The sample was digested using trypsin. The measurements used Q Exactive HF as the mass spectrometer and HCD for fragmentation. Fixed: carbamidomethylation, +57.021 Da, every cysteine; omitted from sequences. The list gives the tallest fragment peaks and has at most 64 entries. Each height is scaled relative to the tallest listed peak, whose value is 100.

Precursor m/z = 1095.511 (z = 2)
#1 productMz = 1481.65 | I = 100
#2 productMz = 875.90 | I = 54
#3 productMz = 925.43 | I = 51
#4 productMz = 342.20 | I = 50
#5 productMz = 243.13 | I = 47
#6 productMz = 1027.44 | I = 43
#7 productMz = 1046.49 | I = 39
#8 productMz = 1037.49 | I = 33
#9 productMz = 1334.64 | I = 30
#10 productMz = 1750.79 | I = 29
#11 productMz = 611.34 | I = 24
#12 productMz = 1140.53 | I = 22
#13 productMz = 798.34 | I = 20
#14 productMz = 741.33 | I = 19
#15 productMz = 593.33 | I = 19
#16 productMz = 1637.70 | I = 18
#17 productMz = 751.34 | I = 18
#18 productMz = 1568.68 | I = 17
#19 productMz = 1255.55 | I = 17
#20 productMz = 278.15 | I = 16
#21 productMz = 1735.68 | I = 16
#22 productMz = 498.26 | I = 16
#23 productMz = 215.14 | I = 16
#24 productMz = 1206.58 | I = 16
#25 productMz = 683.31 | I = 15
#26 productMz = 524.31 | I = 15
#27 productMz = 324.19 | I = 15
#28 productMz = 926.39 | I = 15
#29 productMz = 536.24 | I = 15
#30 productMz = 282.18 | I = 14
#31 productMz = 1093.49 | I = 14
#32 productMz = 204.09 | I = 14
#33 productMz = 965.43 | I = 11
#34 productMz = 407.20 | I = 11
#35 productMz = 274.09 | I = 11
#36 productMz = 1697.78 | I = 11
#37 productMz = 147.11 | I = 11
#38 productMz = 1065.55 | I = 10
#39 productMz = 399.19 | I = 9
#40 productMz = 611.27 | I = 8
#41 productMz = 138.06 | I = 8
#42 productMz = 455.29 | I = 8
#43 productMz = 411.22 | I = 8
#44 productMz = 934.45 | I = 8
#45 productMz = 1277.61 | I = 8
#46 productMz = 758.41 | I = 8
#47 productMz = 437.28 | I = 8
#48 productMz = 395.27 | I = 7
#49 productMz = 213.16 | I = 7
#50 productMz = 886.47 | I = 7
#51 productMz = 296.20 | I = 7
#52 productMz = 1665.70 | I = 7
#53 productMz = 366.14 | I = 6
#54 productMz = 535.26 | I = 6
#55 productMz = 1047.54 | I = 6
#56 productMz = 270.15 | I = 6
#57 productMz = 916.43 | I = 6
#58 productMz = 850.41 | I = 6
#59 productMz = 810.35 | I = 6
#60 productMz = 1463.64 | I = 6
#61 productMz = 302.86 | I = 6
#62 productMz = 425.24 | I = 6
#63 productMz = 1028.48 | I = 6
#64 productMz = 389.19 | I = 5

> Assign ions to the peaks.
535.26,y4
751.34,y6
850.41,y7
965.43,y8
1093.49,y9
1206.58,y10
1277.61,y11
1334.64,y12
1697.78,y15
213.16,b2
282.18,b3-H3PO4
395.27,b4-H3PO4
524.31,b5-H3PO4
611.34,b6-H3PO4
758.41,b7-H3PO4
886.47,b9-H3PO4

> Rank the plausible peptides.
VLS(+79.97)IESFGALQDVSESSWR, 85% or VLSIES(+79.97)FGALQDVSESSWR, 15%